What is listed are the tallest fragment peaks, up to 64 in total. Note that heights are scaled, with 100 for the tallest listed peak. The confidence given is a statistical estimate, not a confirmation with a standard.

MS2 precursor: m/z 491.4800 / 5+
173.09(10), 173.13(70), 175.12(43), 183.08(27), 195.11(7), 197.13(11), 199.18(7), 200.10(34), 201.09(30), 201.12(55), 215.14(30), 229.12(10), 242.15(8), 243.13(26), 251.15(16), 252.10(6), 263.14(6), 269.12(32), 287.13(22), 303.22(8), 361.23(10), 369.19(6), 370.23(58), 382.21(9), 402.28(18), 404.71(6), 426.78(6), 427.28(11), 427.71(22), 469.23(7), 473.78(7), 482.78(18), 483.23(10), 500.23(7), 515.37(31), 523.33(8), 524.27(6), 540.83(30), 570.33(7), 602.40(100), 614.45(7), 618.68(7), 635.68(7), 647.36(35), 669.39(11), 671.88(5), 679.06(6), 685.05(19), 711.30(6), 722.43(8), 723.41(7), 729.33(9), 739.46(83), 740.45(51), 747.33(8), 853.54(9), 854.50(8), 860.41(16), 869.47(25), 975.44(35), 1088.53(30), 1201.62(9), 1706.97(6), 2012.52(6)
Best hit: AQSLLSTDREASIDILHSIVKR selected as M+1 (90%)
Mods: none; Monoisotopic mass: 2451.3445 Da; Bonds covered: 12 of 21; Source protein: 26S proteasome non-ATPase regulatory subunit 11 (PSMD11, O00231); Position in protein: 12-33; Neutral mass: 2452.364 Da (M+1 peak)
Peaks accounted for: {"173.09": "int EA-CO", "173.13": "int SL-CO", "175.12": "y1", "183.08": "b2-NH3", "200.10": "b2", "201.09": "int EA", "201.12": "int SL", "229.12": "int ID", "251.15": "int LH", "269.12": "b3-H2O", "287.13": "b3", "303.22": "y2", "361.23": "y6-H2O 2+", "370.23": "y6 2+", "382.21": "b4-H2O", "402.28": "y3", "426.78": "y7 2+", "427.28": "y7 2+ M+1", "515.37": "y4", "540.83": "y9 2+", "602.40": "y5", "647.36": "y17 3+", "685.05": "y18 3+", "722.43": "y6-NH3", "739.46": "y6"}

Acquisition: Organism: Homo sapiens. The sample: material: colon mucosa biopsy (sigmoid); clinical group: ulcerative colitis (non-inflamed tissue); method: nanoLC C18, Q Exactive Plus, positive DDA, label-free. Peptides were generated by digestion with trypsin. Fragmentation was done with HCD.